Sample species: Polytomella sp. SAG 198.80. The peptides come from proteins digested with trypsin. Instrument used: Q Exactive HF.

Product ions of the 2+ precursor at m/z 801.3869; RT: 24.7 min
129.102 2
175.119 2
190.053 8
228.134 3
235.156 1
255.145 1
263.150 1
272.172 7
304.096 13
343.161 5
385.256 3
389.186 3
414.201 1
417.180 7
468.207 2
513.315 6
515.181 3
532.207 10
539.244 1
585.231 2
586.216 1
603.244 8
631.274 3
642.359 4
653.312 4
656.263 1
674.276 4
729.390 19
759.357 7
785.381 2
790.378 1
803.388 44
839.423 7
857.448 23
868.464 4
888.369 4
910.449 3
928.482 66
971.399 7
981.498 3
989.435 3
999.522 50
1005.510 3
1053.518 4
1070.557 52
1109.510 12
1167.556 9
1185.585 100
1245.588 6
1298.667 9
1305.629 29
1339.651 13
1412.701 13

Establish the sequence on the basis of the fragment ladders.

A neutral mass of 1600.759 Da follows from the precursor at m/z 801.3869 with charge 2+.

y series, reading in from the C-terminus, initial value water plus a proton (19.018):
y1 175.119: +156.101 = R
y2 272.172: +97.053 = P
y3 385.256: +113.084 = L/I
y4 513.315: +128.059 = Q
y5 642.359: +129.044 = E
y6 729.390: +87.031 = S
y7 857.448: +128.058 = Q
y8 928.482: +71.034 = A
y9 999.522: +71.040 = A
y10 1070.557: +71.035 = A
y11 1185.585: +115.028 = D
y12 1298.667: +113.082 = L/I
y13 1412.701: +114.034 = N
The last y ion falls 189.07 short of MH+, which corresponds to M(+15.99) with the terminal +42.01

b-ion series, N-terminus onward, starting at 1.007 (a proton):
b1 190.053: +189.046 = M(+15.99) with the terminal +42.01
b2 304.096: +114.043 = N
b3 417.180: +113.084 = L/I
b4 532.207: +115.027 = D
b5 603.244: +71.037 = A
b6 674.276: +71.032 = A

The sequence assigned to this spectrum is [Acetyl]-M[Oxidation]NLDAAAQSEQLPR, and its computed mass is 1600.752 Da. Note that the steps do not separate L from I.

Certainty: almost certain
Peak annotations:
* 175.119 = y1
* 190.053 = b1
* 228.134 = internal-NL
* 255.145 = y2-NH3
* 272.172 = y2
* 304.096 = b2
* 343.161 = internal-NLD
* 385.256 = y3
* 389.186 = a3
* 414.201 = internal-NLDA
* 417.180 = b3
* 468.207 = b4-CH4SO
* 513.315 = y4
* 515.181 = b4-NH3
* 532.207 = b4
* 539.244 = b5-CH4SO
* 585.231 = b5-H2O
* 586.216 = b5-NH3
* 603.244 = b5
* 642.359 = y5
* 674.276 = b6
* 729.390 = y6
* 857.448 = y7
* 928.482 = y8
* 999.522 = y9
* 1070.557 = y10
* 1185.585 = y11
* 1298.667 = y12
* 1412.701 = y13